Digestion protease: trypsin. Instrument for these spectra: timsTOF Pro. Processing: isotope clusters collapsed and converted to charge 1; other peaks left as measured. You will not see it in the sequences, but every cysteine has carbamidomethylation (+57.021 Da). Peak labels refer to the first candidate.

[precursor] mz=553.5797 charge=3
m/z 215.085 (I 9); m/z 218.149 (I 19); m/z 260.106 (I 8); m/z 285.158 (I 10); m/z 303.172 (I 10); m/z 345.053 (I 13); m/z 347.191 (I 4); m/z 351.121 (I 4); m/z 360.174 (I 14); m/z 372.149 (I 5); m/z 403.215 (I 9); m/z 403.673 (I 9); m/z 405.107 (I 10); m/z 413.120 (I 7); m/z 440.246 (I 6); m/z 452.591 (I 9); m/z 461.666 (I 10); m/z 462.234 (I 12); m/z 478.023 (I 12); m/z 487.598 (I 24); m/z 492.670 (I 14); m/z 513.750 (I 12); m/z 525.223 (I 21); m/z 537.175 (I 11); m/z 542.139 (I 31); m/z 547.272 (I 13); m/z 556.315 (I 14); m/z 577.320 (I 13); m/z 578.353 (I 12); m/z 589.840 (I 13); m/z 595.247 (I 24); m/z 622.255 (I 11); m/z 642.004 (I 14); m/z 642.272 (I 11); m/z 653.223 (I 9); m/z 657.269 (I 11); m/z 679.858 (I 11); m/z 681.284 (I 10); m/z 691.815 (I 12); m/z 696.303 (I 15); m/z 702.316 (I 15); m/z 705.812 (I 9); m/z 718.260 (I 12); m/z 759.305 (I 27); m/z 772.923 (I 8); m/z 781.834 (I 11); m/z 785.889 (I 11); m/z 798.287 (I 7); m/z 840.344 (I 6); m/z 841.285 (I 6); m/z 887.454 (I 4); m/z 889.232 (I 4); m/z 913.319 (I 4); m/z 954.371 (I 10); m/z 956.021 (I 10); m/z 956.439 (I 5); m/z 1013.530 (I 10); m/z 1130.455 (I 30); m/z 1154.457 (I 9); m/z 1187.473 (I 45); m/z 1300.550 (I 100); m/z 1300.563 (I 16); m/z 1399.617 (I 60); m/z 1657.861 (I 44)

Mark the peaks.
1399.617 [y12], 1187.473 [y10], 1130.455 [y9], 759.305 [y6], 218.149 [y2], 1300.563 [y11], 691.815 [y12-NH3++], 622.255 [y5], 642.272 [y11-NH3++], 405.107 [CDE internal], 260.106 [b2], 372.149 [DQQ internal], 347.191 [y3]

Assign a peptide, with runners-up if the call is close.
VCVLGDQQHCDEAK
Probability correct: 99%

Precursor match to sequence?
Error in ppm: -0.9 (calculated m/z 553.5802).

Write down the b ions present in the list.
b2.